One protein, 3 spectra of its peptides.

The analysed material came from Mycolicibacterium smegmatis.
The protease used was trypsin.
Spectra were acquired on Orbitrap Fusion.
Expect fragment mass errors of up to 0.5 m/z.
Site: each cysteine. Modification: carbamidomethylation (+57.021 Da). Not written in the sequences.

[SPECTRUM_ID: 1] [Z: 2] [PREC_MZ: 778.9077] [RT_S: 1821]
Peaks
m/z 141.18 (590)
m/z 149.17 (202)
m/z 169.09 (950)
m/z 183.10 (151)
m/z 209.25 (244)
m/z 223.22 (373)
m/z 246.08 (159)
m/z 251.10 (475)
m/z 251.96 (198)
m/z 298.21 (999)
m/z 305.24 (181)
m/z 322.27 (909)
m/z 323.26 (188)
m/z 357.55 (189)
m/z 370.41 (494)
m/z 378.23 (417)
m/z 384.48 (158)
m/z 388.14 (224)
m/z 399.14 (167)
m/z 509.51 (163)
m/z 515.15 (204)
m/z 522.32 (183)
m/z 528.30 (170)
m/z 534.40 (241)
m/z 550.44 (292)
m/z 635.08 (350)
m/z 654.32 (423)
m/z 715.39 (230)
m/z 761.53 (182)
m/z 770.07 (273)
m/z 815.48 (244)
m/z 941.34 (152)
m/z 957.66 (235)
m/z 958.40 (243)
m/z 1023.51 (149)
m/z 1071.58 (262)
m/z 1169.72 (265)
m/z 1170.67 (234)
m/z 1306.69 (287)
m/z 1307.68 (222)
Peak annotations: 322.27 = y2 +FR, 534.40 = y4 +PD, 957.66 = y8, 1169.72 = y10 +VL, 1306.69 = y11 +H, 654.32 = y11^2, 251.10 = b2 +HL, 388.14 = b3 +H, 815.48 = b7, 1023.51 = b9 +HA, 305.24 = y2-17, 370.41 = b3-18, 223.22 = a2, 770.07 = parent-18^2, 1170.67 = y10 13C, 1307.68 = y11 13C
Match: HLHVLSQHAPDFR
Estimated confidence: confident

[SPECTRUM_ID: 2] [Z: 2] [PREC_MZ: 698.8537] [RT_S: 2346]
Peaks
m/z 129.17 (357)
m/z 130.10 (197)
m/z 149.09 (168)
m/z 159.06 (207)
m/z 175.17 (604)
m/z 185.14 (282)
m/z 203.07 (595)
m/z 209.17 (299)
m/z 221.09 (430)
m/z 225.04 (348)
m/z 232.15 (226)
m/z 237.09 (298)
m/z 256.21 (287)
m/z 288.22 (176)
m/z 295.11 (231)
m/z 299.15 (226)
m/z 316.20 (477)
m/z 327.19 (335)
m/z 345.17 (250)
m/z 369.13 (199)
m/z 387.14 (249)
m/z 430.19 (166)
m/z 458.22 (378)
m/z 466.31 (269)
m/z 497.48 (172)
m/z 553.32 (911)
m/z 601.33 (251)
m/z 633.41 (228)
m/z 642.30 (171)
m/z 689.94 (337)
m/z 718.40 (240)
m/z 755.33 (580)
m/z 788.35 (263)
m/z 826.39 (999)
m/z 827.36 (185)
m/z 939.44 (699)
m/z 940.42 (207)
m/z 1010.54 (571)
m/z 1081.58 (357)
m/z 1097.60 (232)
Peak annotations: 175.17 = y1 +R, 232.15 = y2 +G, 466.31 = y4 +PH, 553.32 = y5 +S, 755.33 = y7 +SD, 826.39 = y8 +A, 939.44 = y9 +L, 1010.54 = y10 +A, 1081.58 = y11 +A, 633.41 = y13^2 +AL, 203.07 = b2 +MA, 316.20 = b3 +L, 387.14 = b4 +A, 458.22 = b5 +A, 642.30 = b7 +LA, 185.14 = b2-18, 299.15 = b3-17, 288.22 = a3, 430.19 = a5, 369.13 = y3 or b4-18, 689.94 = parent-18^2, 827.36 = y8 13C, 940.42 = y9 13C
Match: MALAALASDSPHGR
Estimated confidence: confident

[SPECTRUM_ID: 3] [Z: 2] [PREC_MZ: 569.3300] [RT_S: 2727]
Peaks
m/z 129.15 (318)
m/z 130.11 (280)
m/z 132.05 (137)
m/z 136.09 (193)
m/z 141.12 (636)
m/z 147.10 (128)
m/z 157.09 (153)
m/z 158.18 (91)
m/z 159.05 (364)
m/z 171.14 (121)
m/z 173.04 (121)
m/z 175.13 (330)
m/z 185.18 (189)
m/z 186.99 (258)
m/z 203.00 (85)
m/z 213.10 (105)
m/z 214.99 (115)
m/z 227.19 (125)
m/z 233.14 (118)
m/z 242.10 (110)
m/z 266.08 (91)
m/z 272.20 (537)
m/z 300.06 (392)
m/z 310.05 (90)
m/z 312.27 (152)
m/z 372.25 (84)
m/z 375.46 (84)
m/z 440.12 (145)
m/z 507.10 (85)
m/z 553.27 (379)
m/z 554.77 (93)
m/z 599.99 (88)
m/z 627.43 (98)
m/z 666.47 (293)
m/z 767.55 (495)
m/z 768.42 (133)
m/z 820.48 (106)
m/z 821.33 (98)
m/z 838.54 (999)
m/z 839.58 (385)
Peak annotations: 175.13 = y1 +R, 312.27 = y2 +H, 440.12 = y3 +Q, 553.27 = y4 +I, 666.47 = y5 +I, 767.55 = y6 +T, 838.54 = y7 +A, 300.06 = b2 +LW, 157.09 = y1-18, 820.48 = y7-18, 272.20 = a2, 159.05 = imm. W, 768.42 = y6 13C, 839.58 = y7 13C
Match: LWATIIQHR
Estimated confidence: confident

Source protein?
Putative gluconeogenesis factor (MSMEI_3002, I7G8D5).

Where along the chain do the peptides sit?
MALAALASDSPHGR (58-71), LWATIIQHR (72-80), HLHVLSQHAPDFR (242-254).

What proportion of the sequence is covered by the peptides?
36 of 354 residues; coverage 10%.